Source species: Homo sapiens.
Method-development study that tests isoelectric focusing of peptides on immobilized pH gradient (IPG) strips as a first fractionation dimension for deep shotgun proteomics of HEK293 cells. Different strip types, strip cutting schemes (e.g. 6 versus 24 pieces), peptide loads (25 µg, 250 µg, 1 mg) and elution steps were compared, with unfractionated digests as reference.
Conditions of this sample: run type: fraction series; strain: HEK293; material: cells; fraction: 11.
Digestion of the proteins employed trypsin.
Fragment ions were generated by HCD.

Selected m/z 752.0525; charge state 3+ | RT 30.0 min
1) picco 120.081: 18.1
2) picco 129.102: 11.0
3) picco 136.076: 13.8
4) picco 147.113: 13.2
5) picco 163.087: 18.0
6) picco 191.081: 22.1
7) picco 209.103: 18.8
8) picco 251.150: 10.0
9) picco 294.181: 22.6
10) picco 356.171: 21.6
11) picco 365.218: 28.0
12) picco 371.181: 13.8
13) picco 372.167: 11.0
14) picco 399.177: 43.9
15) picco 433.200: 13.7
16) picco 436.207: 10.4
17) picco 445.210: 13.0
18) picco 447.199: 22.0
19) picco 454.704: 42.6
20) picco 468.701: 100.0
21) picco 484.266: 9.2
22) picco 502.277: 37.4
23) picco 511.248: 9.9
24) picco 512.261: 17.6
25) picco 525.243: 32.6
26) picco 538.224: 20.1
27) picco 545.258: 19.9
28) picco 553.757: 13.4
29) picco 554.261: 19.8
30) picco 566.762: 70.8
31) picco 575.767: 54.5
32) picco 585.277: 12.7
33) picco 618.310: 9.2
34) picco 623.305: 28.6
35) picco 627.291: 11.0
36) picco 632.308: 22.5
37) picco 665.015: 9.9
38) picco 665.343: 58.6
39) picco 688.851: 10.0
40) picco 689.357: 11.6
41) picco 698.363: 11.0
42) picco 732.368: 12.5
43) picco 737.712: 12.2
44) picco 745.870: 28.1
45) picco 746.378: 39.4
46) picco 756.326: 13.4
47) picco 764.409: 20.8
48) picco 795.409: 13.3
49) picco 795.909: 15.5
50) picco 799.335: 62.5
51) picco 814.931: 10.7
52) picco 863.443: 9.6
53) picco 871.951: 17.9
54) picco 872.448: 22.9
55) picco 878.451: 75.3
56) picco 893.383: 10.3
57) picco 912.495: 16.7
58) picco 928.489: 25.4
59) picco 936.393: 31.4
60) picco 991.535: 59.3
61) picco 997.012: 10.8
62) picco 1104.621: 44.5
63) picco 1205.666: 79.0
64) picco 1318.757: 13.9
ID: (+43.01)-FAHIDGDHLTLLNVYHAFK
Confidence: 99%
PTMs: carbamylation on the N-terminus | Monoisotopic mass: 2253.1331 Da | Share of listed intensity explained: 81% | Bonds covered: 17 of 18 | Protein match: ATP-dependent RNA helicase DHX15 (DHX15, O43143) | Protein positions: 617-635 | Species: Homo sapiens | Neutral mass: 2253.136 Da | Stretches of unproven order: G6-D7
Fragment ions: imm. F = 120.081, y1-H2O = 129.102, imm. Y = 136.076, y1 = 147.113, a1 = 163.087, b1 = 191.081, int. AH = 209.103, int. HI = 251.150, y2 = 294.181, int. HAF = 356.171, y3 = 365.218, a3 = 371.181, int. YHA = 372.167, b3 = 399.177, b8++ = 468.701, y4-H2O = 484.266, y4 = 502.277, b4 = 512.261, b9++ = 525.243, b10-H2O++ = 566.762, b10++ = 575.767, b11-H2O++ = 623.305, b5 = 627.291, b11++ = 632.308, y17+++ = 665.015, y5 = 665.343, b12++ = 688.851, b12++ isotope = 689.357, b13++ = 745.870, precursor-NH3+++ = 746.378, y6 = 764.409, b14++ = 795.409, b14++ isotope = 795.909, b7 = 799.335, y15++ = 871.951, y15++ isotope = 872.448, y7 = 878.451, y16++ = 928.489, b8 = 936.393, y8 = 991.535, y17++ = 997.012, y9 = 1104.621, y10 = 1205.666, y11 = 1318.757